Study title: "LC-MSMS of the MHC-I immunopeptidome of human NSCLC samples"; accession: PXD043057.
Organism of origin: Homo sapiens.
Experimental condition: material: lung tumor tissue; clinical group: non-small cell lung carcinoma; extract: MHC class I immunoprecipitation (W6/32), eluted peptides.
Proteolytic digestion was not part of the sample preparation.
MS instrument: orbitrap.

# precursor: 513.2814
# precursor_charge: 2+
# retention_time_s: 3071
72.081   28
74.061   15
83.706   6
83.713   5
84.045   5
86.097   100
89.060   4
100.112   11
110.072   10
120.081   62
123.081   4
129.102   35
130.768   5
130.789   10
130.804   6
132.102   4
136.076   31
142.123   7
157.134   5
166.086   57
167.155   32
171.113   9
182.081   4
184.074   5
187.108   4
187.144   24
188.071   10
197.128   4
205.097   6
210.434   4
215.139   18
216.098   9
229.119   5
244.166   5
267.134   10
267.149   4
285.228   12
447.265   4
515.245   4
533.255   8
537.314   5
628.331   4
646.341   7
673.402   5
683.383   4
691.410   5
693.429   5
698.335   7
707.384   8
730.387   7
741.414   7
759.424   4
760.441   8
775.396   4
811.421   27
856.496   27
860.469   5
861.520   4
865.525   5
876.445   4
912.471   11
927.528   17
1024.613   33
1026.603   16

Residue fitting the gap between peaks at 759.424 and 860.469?
Difference 101.045, in line with threonine (T) (residue mass 101.048).

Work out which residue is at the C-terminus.
Residue: phenylalanine (F).

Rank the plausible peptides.
ITIKSESTF
ID confidence: almost certain

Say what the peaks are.
86.097 Imm-L/I, 120.081 Imm-F, 166.086 y1, 811.421 y7, 187.144 a2, 215.139 b2, 74.061 Imm-T, 912.471 y8, 267.134 y2, 698.335 y6, 741.414 b7-H2O, 84.045 Imm-E-H2O, 860.469 b8, 197.128 b2-H2O, 759.424 b7